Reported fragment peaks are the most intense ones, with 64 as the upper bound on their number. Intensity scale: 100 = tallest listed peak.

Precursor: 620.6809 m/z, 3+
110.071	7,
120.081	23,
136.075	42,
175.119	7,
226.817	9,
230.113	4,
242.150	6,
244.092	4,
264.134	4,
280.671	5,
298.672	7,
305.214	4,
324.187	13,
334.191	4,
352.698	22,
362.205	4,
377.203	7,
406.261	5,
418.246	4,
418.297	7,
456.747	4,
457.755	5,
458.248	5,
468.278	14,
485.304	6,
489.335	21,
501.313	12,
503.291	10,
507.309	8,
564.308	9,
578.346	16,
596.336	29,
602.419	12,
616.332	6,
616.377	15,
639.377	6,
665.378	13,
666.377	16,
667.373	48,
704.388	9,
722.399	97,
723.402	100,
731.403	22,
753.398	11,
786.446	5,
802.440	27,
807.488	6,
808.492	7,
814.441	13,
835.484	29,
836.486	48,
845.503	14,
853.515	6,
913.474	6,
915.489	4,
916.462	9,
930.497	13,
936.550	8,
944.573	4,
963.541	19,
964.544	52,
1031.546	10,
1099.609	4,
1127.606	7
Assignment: (+304.21)-LAIQDVYHDAVGVR - 99%
Modified residues: a TMTpro tag on the N-terminus; Chemical formula: C77[13C]7H135N21[15N]2O24; Mass error: -0.9 ppm; Share of listed intensity explained: 16%; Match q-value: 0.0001; Protein match: Motility protein B (motB, Q6URI0); Position in protein: 114-127; Measured neutral mass: 1859.021 Da; Order not fixed by the main ion series: Q4-D5, H8-D9, A10-V13
Marked peaks:
110.071	7 (immonium H),
120.081	23 (none),
136.075	42 (immonium Y),
175.119	7 (y1),
226.817	9 (none),
230.113	4 (none),
242.150	6 (none),
244.092	4 (none),
264.134	4 (none),
280.671	5 (none),
298.672	7 (none),
305.214	4 (whole tag),
324.187	13 (none),
334.191	4 (none),
352.698	22 (none),
362.205	4 (none),
377.203	7 (y7(2+)),
406.261	5 (none),
418.246	4 (none),
418.297	7 (b1),
456.747	4 (none),
457.755	5 (none),
458.248	5 (none),
468.278	14 (none),
485.304	6 (none),
489.335	21 (b2),
501.313	12 (y5),
503.291	10 (none),
507.309	8 (none),
564.308	9 (none),
578.346	16 (none),
596.336	29 (none),
602.419	12 (b3),
616.332	6 (none),
616.377	15 (none),
639.377	6 (none),
665.378	13 (none),
666.377	16 (none),
667.373	48 (none),
704.388	9 (none),
722.399	97 (none),
723.402	100 (none),
731.403	22 (none),
753.398	11 (y7),
786.446	5 (none),
802.440	27 (none),
807.488	6 (none),
808.492	7 (none),
814.441	13 (none),
835.484	29 (none),
836.486	48 (none),
845.503	14 (b5),
853.515	6 (none),
913.474	6 (none),
915.489	4 (none),
916.462	9 (y8),
930.497	13 (none),
936.550	8 (none),
944.573	4 (b6),
963.541	19 (none),
964.544	52 (none),
1031.546	10 (none),
1099.609	4 (none),
1127.606	7 (none)

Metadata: Sample organism: Bdellovibrio bacteriovorus HD100. Conditions of this sample: strain: HD100 and K-12 MG1655; material: cell pellet; genotype: wild type; medium: Ca/HEPES buffer. Protease: trypsin. The data come from Orbitrap Fusion Lumos.